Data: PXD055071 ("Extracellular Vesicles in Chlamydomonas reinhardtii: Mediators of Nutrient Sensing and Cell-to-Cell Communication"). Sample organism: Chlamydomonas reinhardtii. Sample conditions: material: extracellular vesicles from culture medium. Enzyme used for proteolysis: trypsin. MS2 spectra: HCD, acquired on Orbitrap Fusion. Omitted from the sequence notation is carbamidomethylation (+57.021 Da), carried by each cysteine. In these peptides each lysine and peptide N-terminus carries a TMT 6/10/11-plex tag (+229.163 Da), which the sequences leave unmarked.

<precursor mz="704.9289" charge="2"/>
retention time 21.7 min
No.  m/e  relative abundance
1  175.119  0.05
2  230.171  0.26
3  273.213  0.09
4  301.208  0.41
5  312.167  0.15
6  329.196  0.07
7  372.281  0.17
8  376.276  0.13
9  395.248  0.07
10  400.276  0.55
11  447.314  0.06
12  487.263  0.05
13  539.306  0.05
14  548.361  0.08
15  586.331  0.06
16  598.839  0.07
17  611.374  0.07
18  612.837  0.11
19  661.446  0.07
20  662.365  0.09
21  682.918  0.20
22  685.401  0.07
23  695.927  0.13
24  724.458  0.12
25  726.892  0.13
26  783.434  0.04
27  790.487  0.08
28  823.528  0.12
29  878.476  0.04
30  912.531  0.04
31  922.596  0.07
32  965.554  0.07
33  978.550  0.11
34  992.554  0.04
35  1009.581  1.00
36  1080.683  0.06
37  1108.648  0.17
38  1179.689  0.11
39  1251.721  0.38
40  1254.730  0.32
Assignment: AVPNIVVGTPGR
Conf.: 0.99
Other contenders: nothing close
Modified residues: only the fixed ones
Formula: C60[13C]4H110N17[15N]O17
Calculated monoisotopic mass: 1407.8401 Da
Precursor error: +2.2 ppm
Backbone bonds with an ion: 9 of 11
Protein: RNA helicase (CHLRE_17g719000v5, A8JIJ1)
Position in protein: 159-170
Residues the ladder does not order: G8-T9, P10-G11
Fragment assignments:
- 175.119: y1
- 230.171: intact tag
- 273.213: a1
- 301.208: b1
- 312.167: y3-NH3
- 329.196: y3
- 372.281: a2
- 400.276: b2
- 487.263: y5
- 586.331: y6
- 611.374: b4
- 685.401: y7
- 695.927: precursor-H2O 2+
- 724.458: b5
- 823.528: b6
- 912.531: y9
- 922.596: b7
- 992.554: y10-NH3
- 1009.581: y10
- 1108.648: y11